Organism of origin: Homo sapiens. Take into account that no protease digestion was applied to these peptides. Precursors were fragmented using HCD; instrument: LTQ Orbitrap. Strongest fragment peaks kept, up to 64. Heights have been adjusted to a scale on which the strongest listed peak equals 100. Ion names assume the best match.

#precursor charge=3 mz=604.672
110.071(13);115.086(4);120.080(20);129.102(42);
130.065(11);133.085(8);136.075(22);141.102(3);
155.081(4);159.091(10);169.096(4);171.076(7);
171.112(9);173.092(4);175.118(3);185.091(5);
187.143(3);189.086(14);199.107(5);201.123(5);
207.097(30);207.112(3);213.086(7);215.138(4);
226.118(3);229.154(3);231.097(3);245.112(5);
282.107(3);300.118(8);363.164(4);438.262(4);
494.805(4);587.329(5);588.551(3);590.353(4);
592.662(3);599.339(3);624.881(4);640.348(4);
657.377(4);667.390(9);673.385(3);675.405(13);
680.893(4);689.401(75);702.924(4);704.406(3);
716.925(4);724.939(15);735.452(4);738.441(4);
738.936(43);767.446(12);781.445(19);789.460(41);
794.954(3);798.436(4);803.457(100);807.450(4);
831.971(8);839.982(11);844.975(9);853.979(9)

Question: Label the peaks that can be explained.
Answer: 207.097: y2, 807.450: y14²⁺, 199.107: b2, 735.452: b7, 494.805: b9²⁺, 624.881: b11²⁺, 689.401: b12²⁺, 738.936: b13²⁺, 803.457: b14²⁺, 853.979: b15²⁺, 189.086: y2-H2O, 680.893: b12-NH3²⁺, 844.975: b15-H2O²⁺, 171.112: a2, 141.102: internal AP-CO, 169.096: internal AP, 213.086: internal ET-H2O, 231.097: internal ET, 120.080: Imm-F

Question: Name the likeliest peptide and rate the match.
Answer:
1. TPPRLVAPRFLEVETS (confidence 0.99)